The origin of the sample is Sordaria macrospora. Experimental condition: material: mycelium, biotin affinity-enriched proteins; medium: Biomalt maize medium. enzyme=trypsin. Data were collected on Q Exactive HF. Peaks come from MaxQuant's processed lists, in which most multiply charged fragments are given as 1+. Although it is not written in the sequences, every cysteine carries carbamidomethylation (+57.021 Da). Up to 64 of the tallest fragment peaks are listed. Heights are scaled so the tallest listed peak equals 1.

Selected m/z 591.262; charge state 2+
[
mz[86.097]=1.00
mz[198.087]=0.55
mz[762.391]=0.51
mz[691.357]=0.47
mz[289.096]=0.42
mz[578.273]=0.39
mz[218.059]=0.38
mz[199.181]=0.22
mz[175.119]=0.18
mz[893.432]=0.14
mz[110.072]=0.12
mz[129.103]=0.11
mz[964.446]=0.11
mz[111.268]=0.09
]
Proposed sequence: GCAMALSGMGAR
Probability correct: 99%
Not ruled out: none close
PTMs: only the fixed ones; Formula: C45H80N16O15S3; Calculated monoisotopic mass: 1180.5151 Da; Matched intensity: 75%; Backbone bonds with an ion: 6 of 11; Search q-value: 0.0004; From protein: Adenosylhomocysteinase (SMACR_03032, A0A8S8ZTV9); Protein positions: 230-241; Residues whose order the peaks leave open: G1-C2, S7-A11
Fragment matches: 86.097 -> imm. L/I, 762.391 -> y8, 691.357 -> y7, 289.096 -> b3, 578.273 -> y6, 218.059 -> b2, 175.119 -> y1, 893.432 -> y9